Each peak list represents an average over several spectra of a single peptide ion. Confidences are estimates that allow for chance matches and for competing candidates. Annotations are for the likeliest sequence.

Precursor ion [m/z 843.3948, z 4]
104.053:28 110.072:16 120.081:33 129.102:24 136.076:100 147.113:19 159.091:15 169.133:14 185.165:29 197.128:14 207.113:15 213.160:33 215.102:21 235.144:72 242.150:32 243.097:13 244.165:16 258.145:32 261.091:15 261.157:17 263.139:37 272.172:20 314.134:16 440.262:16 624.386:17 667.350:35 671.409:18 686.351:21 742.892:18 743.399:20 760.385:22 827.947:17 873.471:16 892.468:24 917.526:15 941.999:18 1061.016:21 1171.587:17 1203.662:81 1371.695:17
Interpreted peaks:
- y1 +K, 147.113
- y4 +GHV, 440.262
- y6 +AL, 624.386
- y9 +GHV, 917.526
- y13, 1371.695
- y13(2+), 686.351
- y14(2+) +I, 742.892
- y16(2+) +AV, 827.947
- y17(2+) +E, 892.468
- y18(2+) +V, 941.999
- b2 +VY, 263.139
- y1-18, 129.102
- a2, 235.144
- int. VI-28, 185.165
- int. VI, 213.160
- int. ALG, 242.150
- int. SGL, 258.145
- int. EM, 261.091
- M immonium, 104.053
- H immonium, 110.072
- Y immonium, 136.076
- y14(2+) isotope, 743.399
Assignment: VYSGLMDMMTDN[Deamidated]EVEAVIGHEMGHVALGHVK (90%)
Modifications: deamidation on N12; Chemical formula: C144H228N38O47S4; Matched intensity: 61%; Bond coverage: 10 of 30; Order not shown by the fragments: V1-Y2, S3-E13, A16-V17, G19-M22, G23-V25, A26-L27, G28-V30

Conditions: The sample originates from Escherichia coli. Tandem mass spectra were obtained by HCD.